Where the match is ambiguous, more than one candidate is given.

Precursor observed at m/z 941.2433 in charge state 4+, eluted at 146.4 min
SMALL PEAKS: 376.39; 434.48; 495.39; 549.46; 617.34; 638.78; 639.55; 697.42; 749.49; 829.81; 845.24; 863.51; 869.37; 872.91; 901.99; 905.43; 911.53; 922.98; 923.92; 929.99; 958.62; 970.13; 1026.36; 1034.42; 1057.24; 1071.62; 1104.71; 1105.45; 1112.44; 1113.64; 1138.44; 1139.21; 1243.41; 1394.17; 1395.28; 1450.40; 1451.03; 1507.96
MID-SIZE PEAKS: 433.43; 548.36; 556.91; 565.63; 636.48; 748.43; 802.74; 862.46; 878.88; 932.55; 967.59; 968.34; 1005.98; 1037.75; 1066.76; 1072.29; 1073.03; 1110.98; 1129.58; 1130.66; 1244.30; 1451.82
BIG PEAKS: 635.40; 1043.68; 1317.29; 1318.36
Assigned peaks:
376.39  y1 +K(tmt)
433.43  y2 +G
548.36  y3 +D
635.40  y4 +S
748.43  y5 +L
862.46  y6 +N
565.63  y9++ +PGI
638.78  y10++ +F
802.74  b12++
1317.29  b21++
1394.17  b23++ +PG
1451.03  b24++ +I
967.59  b24+++
1043.68  b26+++ +NL
1072.29  b27+++ +S
617.34  y4-H2O
958.62  y7-NH3
1129.58  y9 or b18-H2O++
434.48  y2 iso1
549.46  y3 iso1
636.48  y4 iso1
749.49  y5 iso1
863.51  y6 iso1
Top hit: SPVFLYEDHTGK(tmt)PGPEEYPLFPGINLSDGK(tmt) (probable)
Modified residues: a TMT 6/10/11-plex tag on K12 and a TMT 6/10/11-plex tag on K30
Monoisotopic mass: 3760.9394 Da
Intensity explained: 57%
Bonds covered: 10 of 29
Protein: Collagen alpha-1(V) chain (Col5a1, O88207)
Species: Mus musculus
Observed mass: 3760.944 Da

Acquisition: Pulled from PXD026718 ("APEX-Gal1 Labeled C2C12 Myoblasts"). Sample from Mus musculus. Lysate methanol-precipitated, dissolved in urea, reduced with TCEP, alkylated with iodoacetamide, biotinylated proteins enriched on streptavidin beads, trypsin digested, TMT labeled and pooled; EASY PepMap RSLC C18 nanoLC on Orbitrap Fusion Tribrid. Experimental condition: strain: C2C12; material: myoblast cells; treatment: APEX-galectin-1 proximity labeling; extract: streptavidin enrichment of biotinylated proteins. For digestion, trypsin was used. Acquisition details: instrument Orbitrap Fusion, fragmentation CID. The fragment scans are low resolution (about ±0.5 m/z).